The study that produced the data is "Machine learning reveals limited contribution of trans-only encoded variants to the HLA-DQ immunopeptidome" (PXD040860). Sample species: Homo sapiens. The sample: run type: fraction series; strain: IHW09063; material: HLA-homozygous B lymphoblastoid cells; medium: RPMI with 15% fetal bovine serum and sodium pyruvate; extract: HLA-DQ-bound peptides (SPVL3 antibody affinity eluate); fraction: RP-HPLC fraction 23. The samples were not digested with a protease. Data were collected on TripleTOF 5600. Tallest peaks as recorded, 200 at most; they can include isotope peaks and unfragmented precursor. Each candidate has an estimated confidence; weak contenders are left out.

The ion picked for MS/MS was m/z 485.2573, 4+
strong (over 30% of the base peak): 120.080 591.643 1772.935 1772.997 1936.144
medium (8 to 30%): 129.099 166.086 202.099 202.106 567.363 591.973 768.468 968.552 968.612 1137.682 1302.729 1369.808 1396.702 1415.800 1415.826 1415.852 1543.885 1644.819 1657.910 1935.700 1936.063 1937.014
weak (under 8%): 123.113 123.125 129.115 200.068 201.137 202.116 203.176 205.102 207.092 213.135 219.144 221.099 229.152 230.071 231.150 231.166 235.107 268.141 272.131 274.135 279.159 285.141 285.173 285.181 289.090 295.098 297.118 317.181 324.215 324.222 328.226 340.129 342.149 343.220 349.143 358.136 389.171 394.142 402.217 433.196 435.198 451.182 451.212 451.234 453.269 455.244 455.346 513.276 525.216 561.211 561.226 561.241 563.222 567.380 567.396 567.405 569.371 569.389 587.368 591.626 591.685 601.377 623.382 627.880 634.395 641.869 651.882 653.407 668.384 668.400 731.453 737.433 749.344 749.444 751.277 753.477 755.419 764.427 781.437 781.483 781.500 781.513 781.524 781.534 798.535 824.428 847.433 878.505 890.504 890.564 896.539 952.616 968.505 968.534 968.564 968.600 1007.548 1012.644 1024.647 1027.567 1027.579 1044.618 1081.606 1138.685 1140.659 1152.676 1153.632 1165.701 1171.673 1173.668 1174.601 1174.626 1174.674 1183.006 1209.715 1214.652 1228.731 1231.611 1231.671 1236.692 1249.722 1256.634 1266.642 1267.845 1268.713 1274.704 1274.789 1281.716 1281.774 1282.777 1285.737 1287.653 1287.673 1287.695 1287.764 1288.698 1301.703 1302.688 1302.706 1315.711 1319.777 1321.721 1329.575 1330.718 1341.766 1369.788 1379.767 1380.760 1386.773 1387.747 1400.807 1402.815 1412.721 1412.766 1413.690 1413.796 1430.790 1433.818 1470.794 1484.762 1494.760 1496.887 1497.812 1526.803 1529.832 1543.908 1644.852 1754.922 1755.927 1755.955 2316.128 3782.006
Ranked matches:
  KFHRVIKDFMIQGGDF (99%)
Theoretical neutral mass: 1936.9982 Da | Precursor mass error: +1.0 ppm | Protein: Peptidyl-prolyl cis-trans isomerase B (PPIB, P23284) | Position in protein: 92-107 | Neutral mass: 1937.000 Da | Order not shown by the fragments: K1-R4, K7-F9
Explained peaks: 120.08 (F immonium), 129.12 (R immonium), 166.09 (y1), 285.17 (b4++), 358.14 (internal-QGGD), 394.14 (internal-DFM), 591.64 (b15+++), 591.97 (b15+++ isotope), 668.40 (b5), 749.34 (y7-H2O), 781.48 (b6), 1171.67 (b9), 1274.70 (a10), 1302.71 (b10), 1415.80 (b11), 1526.80 (b12-NH3), 1543.89 (b12), 1644.82 (y14-H2O), 1657.91 (b14), 1754.92 (b15-H2O), 1755.93 (b15-H2O isotope), 1772.94 (b15)